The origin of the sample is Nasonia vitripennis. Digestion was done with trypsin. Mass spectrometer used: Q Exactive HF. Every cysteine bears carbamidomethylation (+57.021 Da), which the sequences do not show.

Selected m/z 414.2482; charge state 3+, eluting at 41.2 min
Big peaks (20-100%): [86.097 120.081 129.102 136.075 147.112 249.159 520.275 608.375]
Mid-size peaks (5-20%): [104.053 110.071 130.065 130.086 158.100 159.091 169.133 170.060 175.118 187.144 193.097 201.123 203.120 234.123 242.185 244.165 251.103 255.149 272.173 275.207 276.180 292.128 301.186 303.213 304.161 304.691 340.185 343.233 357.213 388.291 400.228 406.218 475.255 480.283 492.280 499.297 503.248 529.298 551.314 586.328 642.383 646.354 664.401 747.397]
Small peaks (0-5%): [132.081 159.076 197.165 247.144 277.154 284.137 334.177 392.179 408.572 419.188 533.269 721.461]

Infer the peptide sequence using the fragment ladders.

The precursor has m/z 414.2482 and charge 3+, which gives a neutral mass of 1239.723 Da.

y ladder, read from the C-terminal end, beginning with water plus a proton (19.018):
y1 147.112: +128.094 = K
y2 275.207: +128.095 = K
y3 388.291: +113.084 = L/I
y5 608.375: +220.084 = a gap that could be G + Y
y6 721.461: +113.086 = L/I
End of the y ladder to MH+: 519.27 = a gap (residues unknown)

b ions in order from the N-terminus, measured from a proton (1.007):
b2 242.185: +241.178 = a gap that could be K + L/I
b3 357.213: +115.028 = D
b4 520.275: +163.062 = Y

The steps fix [241.178]DYL[220.084]LKK, where a mass stands for residues that they leave open. Mass does not tell L from I, so L stands for either.

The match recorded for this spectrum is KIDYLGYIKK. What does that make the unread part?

241.178 = KI (calculated 241.179)
220.084 = GY (calculated 220.085)
Peptide mass: 1239.723 Da (calculated).

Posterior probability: 99%
Fragment annotation: Imm-L/I = 86.10; y1-H2O+ = 129.10; y1-NH3+ = 130.09; Imm-Y = 136.08; y1+ = 147.11; b2+ = 242.19; int YL-CO = 249.16; y2+ = 275.21; y4++ = 276.18; int YL = 277.15; y5++ = 304.69; int YLG = 334.18; b3-NH3+ = 340.19; b3+ = 357.21; y3+ = 388.29; int IDY = 392.18; parent-NH3+++ = 408.57; b8-NH3++ = 475.26; a4+ = 492.28; b4-NH3+ = 503.25; b4+ = 520.28; y5+ = 608.38; y6+ = 721.46